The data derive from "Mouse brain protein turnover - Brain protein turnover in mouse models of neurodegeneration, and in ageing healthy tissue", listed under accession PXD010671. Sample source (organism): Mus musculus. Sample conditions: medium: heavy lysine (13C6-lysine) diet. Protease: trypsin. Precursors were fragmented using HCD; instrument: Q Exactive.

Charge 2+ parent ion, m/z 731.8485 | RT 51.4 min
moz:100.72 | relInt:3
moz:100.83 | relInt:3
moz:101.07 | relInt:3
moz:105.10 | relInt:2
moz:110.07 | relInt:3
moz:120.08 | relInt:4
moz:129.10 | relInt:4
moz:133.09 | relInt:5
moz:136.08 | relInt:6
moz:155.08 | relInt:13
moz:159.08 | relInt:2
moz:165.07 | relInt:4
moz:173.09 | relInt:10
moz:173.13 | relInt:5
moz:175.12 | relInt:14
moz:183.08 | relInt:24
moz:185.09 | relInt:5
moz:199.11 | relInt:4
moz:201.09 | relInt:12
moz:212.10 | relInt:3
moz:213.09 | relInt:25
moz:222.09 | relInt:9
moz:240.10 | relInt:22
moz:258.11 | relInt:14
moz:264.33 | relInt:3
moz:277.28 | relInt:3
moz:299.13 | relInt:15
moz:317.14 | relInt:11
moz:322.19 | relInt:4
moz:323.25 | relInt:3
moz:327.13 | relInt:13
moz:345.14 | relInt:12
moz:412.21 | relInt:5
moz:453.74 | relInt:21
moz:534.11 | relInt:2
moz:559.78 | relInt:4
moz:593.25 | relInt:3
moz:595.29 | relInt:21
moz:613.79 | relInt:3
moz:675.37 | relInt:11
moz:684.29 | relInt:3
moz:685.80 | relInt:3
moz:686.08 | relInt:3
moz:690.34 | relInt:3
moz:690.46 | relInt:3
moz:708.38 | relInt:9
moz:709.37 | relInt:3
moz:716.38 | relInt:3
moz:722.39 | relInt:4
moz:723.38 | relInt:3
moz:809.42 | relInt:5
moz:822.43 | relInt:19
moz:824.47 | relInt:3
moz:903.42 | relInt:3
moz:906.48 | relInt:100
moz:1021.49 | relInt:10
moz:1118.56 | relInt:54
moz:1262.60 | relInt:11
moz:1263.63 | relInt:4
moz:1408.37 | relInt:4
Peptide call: [+42.0106]-ASGSPDPTISWFR (fairly high, 85%)
Modifications: acetylation on the N-terminus; Elemental formula: C66H95N17O21; Calculated monoisotopic mass: 1461.6888 Da; Backbone bonds with an ion: 9 of 12; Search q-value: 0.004; Source protein: Neural cell adhesion molecule 2 (Ncam2, O35136); Taxon: Mus musculus; Precursor neutral mass: 1461.682 Da
Annotated peaks: {"120.08": "imm. F", "173.09": "a2", "175.12": "y1", "183.08": "b2-H2O", "185.09": "internal-SP", "199.11": "internal-PT", "201.09": "b2", "213.09": "internal-PD", "240.10": "b3-H2O", "258.11": "b3", "317.14": "a4", "322.19": "y2", "327.13": "b4-H2O", "345.14": "b4", "453.74": "y7(2+)", "559.78": "y9(2+)", "595.29": "y4", "708.38": "y5", "809.42": "y6", "906.48": "y7", "1118.56": "y9", "1262.60": "y11"}